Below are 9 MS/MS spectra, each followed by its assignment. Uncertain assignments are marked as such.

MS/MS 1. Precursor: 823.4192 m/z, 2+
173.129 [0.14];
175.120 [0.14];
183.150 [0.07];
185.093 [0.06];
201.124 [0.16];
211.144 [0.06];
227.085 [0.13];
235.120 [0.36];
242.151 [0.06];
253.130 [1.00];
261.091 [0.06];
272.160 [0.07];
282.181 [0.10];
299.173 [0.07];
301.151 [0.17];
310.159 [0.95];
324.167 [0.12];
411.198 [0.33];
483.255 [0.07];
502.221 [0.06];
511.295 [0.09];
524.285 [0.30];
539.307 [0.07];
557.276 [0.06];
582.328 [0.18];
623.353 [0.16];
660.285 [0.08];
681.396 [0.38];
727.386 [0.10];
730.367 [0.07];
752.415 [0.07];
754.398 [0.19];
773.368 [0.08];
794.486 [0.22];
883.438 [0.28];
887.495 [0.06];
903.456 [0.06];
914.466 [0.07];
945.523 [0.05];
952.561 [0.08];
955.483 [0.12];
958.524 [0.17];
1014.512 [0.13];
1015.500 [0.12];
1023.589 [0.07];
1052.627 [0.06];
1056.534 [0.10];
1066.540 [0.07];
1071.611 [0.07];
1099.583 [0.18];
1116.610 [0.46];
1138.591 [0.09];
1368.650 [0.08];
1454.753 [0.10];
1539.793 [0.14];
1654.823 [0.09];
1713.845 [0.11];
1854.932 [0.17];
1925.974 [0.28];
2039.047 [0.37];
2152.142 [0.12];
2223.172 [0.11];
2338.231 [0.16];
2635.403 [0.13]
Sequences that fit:
1) SIAEC[Propionamide]LAEELINAAK - 0.35
2) MAPTYHRSAAQTRR - 0.10
Peak annotations (top candidate): 958.52 -> y9; 201.12 -> b2; 173.13 -> a2; 1071.61 -> y10; 272.16 -> b3; 887.50 -> y8

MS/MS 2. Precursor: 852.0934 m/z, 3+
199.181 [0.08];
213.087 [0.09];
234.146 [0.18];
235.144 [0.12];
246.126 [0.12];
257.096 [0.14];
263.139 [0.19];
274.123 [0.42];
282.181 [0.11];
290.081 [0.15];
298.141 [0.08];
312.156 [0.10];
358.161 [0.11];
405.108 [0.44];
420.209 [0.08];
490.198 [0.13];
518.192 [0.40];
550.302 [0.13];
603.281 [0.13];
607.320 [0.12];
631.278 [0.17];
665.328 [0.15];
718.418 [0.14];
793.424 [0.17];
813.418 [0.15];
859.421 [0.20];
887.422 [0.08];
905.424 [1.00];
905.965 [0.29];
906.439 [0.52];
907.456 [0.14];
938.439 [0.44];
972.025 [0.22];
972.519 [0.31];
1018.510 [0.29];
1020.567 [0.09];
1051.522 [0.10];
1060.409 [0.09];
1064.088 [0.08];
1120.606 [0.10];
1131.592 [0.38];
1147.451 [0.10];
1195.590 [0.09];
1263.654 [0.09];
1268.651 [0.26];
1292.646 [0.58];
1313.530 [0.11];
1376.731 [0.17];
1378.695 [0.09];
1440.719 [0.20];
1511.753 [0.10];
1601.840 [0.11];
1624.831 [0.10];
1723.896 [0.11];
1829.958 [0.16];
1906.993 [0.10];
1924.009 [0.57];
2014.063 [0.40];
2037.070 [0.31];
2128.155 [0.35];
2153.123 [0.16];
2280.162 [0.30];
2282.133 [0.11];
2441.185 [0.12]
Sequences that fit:
1) IC[Carbamidomethyl]EDILSVLDQHLIPS[Formyl]ATTGESK - 0.40
2) IC[Carbamidomethyl]EDILSVLDQHLIPSAT[Formyl]TGESK - 0.25
3) IC[Carbamidomethyl]EDILSVLDQHLIPSATT[Formyl]GESK - 0.25
Source protein: 14-3-3 domain-containing protein (SMACR_00625, A0A8S8ZRF9)
Peak annotations (top candidate): 905.42 -> y9; 1924.01 -> y18; 405.11 -> int. C[Carbamidomethyl]ED; 274.12 -> b2; 518.19 -> b4; 1131.59 -> y11; 2037.07 -> y19; 905.97 -> y17^2+; 1018.51 -> y10; 1268.65 -> y12; 234.15 -> y2; 631.28 -> b5; 290.08 -> int. C[Carbamidomethyl]E; 603.28 -> a5; 490.20 -> a4; 246.13 -> a2; 2441.19 -> y22; 1723.90 -> y16; 358.16 -> int. EDI; 1624.83 -> y15; 1511.75 -> y14; 1906.99 -> y18-NH3; 1378.70 -> y13-H2O; 1195.59 -> b22-H2O^2+; 213.09 -> int. PS[Formyl]; 420.21 -> y4; 887.42 -> y9-H2O

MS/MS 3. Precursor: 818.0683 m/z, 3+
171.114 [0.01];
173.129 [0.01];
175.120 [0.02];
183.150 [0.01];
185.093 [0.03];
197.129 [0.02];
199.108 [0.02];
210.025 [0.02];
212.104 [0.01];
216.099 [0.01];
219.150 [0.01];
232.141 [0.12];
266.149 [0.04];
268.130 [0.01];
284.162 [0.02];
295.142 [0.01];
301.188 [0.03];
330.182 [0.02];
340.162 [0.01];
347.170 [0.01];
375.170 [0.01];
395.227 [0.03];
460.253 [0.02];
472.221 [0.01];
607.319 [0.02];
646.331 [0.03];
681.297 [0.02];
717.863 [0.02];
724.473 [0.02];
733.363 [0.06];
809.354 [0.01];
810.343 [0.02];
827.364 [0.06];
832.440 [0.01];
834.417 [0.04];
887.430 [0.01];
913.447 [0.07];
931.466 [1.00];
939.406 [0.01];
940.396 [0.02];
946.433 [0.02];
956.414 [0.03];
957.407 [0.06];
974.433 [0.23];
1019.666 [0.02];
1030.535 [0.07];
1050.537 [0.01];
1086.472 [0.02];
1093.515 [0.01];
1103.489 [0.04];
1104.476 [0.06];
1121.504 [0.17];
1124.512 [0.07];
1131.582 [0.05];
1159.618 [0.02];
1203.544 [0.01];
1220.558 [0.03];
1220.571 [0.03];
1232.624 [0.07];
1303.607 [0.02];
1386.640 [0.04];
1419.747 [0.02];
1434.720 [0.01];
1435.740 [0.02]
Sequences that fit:
1) AGPNTNGSQFFVTTVPTSWLDGR - 0.99
Modifications: none | Error: +0.5 ppm | Explained intensity: 79% | Source protein: Peptidyl-prolyl cis-trans isomerase (SMACR_01404, A0A8S8ZUD7) | Residues whose order the peaks leave open: A1-N4, T5-Q9
Peak annotations: 931.47 -> y8; 974.43 -> b10; 1121.50 -> b11; 232.14 -> y2; 1232.62 -> y11; 1030.54 -> y9; 913.45 -> y8-H2O; 1104.48 -> b11-NH3; 827.36 -> b9; 957.41 -> b10-NH3; 733.36 -> y6; 1131.58 -> y10; 834.42 -> y7; 1103.49 -> b11-H2O; 1220.57 -> b12; 646.33 -> y5; 681.30 -> b8-H2O; 197.13 -> int. VP; 199.11 -> int. PT; 175.12 -> y1; 810.34 -> b9-NH3; 460.25 -> y4; 1303.61 -> b13-H2O; 212.10 -> int. PN; 1093.52 -> a11; 809.35 -> b9-H2O; 347.17 -> y3; 171.11 -> int. PT-CO; 340.16 -> b4; 1203.54 -> b12-NH3; 216.10 -> int. NT; 472.22 -> int. PTSW; 375.17 -> int. TSW

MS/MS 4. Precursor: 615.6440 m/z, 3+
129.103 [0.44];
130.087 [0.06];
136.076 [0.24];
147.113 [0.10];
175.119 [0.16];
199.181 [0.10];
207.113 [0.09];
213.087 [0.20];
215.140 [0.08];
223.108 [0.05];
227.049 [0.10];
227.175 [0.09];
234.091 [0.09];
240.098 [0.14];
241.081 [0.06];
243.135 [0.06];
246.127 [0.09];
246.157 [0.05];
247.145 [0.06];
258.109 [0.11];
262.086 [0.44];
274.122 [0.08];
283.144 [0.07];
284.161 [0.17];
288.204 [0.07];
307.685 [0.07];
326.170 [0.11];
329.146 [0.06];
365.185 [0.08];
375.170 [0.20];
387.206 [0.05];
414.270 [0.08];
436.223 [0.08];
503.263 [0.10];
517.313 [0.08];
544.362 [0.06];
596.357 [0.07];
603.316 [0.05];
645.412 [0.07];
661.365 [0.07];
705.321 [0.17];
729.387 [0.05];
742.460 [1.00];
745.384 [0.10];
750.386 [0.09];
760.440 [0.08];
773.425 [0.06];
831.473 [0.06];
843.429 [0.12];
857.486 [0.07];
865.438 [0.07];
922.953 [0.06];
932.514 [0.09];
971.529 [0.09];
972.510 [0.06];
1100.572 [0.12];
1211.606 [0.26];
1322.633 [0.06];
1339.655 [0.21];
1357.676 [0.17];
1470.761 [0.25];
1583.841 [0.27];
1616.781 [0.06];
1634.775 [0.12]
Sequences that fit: no confident match

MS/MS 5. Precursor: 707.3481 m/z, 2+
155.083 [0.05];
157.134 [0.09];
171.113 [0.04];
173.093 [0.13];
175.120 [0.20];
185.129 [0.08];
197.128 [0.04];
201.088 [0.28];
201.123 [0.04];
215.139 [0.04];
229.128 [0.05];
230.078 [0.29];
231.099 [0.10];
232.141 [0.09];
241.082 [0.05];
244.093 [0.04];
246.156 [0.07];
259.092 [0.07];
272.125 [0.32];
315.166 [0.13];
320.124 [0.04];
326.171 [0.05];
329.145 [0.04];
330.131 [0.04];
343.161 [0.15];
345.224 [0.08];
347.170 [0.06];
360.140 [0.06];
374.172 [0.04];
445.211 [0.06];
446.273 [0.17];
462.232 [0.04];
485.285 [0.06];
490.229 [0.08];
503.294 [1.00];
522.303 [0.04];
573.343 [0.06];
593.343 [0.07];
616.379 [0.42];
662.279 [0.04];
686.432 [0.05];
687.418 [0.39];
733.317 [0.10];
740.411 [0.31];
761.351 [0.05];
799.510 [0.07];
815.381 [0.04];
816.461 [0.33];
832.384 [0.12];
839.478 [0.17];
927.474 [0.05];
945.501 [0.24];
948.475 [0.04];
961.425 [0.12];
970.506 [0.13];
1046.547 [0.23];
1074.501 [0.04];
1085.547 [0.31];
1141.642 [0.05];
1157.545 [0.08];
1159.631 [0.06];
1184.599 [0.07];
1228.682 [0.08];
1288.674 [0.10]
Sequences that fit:
1) NN[Deamidated]VDMVFASFIR - 0.65
2) N[Deamidated]NVDMVFASFIR - 0.35
Source protein: Pyruvate kinase (SMACR_04927, A0A8S8ZME6)
Peak annotations (top candidate): 1085.55 -> y9; 740.41 -> y6; 230.08 -> b2; 175.12 -> y1; 839.48 -> y7; 593.34 -> y5; 445.21 -> int. VDMV; 522.30 -> y4; 329.15 -> b3; 330.13 -> int. N[Deamidated]VD

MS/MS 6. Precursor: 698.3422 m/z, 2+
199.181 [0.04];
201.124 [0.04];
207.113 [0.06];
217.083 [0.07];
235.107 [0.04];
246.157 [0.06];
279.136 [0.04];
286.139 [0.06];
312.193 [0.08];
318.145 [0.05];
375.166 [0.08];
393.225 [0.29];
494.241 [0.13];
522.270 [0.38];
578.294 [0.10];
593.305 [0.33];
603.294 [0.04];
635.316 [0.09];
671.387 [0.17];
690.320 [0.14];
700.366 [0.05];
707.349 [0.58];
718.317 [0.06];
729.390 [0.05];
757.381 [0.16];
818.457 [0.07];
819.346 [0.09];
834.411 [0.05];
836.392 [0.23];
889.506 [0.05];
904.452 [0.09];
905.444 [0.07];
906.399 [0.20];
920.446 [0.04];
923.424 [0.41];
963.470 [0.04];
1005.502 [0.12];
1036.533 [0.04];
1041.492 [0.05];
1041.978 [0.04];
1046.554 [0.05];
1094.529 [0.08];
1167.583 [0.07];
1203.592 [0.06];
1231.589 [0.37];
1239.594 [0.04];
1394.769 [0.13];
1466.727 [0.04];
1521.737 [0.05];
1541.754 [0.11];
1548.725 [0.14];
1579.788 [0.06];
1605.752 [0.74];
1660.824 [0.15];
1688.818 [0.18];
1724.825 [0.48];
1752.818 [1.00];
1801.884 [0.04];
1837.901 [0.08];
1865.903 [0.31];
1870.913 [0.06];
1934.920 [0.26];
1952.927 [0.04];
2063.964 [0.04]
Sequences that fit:
1) GVSFTFGPDVVS[Formyl]R - 0.35
Peak annotations: 757.38 -> y7; 494.24 -> y9-H2O^2+; 1005.50 -> y9; 904.45 -> y8; 700.37 -> y6; 1239.59 -> y11

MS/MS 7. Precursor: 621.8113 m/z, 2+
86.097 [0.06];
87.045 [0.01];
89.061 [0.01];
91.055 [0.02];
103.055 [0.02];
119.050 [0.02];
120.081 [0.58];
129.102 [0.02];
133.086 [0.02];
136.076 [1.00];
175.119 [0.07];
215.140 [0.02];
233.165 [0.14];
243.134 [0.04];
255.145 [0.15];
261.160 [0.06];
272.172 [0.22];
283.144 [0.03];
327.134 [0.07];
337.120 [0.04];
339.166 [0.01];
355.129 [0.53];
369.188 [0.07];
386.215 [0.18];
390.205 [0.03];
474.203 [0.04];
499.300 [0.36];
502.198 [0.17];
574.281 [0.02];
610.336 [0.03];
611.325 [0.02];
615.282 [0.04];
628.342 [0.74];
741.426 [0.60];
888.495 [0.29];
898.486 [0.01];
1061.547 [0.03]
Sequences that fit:
1) [Formyl]-YYFIEINPR - 0.90
Modifications: formylation on the N-terminus | Error: -0.0 ppm | Explained intensity: 96% | Source protein: Pyruvate carboxylase (SMACR_05967, A0A8S8ZUM7) | Residues whose order the peaks leave open: Y1-Y2
Peak annotations: 136.08 -> imm. Y; 628.34 -> y5; 741.43 -> y6; 120.08 -> imm. F; 355.13 -> b2; 499.30 -> y4; 888.50 -> y7; 272.17 -> y2; 386.22 -> y3; 502.20 -> b3; 255.15 -> y2-NH3; 233.17 -> int. FI-CO; 175.12 -> y1; 369.19 -> y3-NH3; 327.13 -> a2; 86.10 -> imm. L/I; 261.16 -> int. FI; 615.28 -> b4; 243.13 -> int. IE; 474.20 -> a3; 337.12 -> b2-H2O; 390.21 -> int. FIE; 610.34 -> y5-H2O; 215.14 -> int. IE-CO

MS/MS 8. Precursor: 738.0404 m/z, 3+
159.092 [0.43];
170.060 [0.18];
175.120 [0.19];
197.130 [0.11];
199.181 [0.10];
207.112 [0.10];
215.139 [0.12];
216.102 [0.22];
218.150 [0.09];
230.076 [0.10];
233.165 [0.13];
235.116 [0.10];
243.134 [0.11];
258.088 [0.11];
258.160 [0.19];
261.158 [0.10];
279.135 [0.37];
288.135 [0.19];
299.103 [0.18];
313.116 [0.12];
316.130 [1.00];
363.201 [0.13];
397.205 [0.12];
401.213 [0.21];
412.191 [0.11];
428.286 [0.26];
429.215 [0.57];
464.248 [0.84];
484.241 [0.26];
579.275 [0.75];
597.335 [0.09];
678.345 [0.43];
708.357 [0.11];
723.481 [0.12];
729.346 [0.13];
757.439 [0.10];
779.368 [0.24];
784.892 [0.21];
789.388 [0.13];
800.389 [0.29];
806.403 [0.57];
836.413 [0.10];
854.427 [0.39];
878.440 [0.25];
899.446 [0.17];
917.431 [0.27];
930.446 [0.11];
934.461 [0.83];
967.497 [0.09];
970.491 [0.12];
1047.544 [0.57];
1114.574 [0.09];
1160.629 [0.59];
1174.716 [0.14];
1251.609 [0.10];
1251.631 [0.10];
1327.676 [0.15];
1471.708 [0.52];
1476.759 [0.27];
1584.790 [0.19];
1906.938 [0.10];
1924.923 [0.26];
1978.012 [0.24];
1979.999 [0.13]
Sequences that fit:
1) SKELTTEIDNNIEQISSYK - 0.85
Modifications: none | Error: +3.9 ppm | Explained intensity: 15% | Residues whose order the peaks leave open: S1-E3, L4-E7, I8-N11, S17-K19
Peak annotations: 934.46 -> y16^2+; 854.43 -> y7; 484.24 -> y4; 899.45 -> b16-H2O^2+; 363.20 -> y6^2+; 789.39 -> b7; 397.21 -> y3; 708.36 -> y6-NH3; 836.41 -> y7-H2O; 967.50 -> y8; 597.34 -> y5

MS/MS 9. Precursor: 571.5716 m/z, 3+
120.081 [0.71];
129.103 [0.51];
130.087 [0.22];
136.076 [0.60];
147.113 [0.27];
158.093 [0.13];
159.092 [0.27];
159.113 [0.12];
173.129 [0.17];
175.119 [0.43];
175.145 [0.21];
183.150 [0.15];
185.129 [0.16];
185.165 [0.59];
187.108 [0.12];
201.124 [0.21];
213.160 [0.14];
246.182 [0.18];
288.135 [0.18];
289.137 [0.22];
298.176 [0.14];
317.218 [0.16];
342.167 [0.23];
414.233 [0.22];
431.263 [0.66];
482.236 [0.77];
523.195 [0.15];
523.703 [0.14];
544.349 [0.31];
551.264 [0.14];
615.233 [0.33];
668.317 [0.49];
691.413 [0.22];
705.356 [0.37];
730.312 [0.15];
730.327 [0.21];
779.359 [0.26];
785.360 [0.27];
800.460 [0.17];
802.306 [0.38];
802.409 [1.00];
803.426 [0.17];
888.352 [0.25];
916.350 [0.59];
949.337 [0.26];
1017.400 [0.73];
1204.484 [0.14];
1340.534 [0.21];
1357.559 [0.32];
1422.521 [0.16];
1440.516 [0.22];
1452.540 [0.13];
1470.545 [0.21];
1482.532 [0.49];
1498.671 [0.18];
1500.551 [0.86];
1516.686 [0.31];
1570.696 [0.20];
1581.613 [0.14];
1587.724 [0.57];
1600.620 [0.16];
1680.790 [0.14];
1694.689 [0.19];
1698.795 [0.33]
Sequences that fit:
1) LVSWYDNEWGYSR and a calcium ion in place of two protons (+37.947 Da), position not fixed by the fragments - 0.90
Source protein: Glyceraldehyde-3-phosphate dehydrogenase (GPD, Q8WZN0)
Peak annotations: 1500.55 -> y11; 482.24 -> y4; 136.08 -> imm. Y; 916.35 -> b7; 185.17 -> a2; 668.32 -> y5; 1482.53 -> y11-H2O; 175.12 -> y1; 802.31 -> b6; 159.09 -> imm. W; 888.35 -> a7; 213.16 -> b2; 1581.61 -> y12-H2O; 158.09 -> y1-NH3

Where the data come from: Sample organism: Sordaria macrospora. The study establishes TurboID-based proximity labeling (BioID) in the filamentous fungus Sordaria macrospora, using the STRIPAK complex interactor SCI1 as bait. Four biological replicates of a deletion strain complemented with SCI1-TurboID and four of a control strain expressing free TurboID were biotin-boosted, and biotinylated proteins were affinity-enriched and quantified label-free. The proteins had been digested by trypsin. The peptides were measured on Q Exactive HF. Peaks come from MaxQuant's processed lists, in which most multiply charged fragments are given as 1+.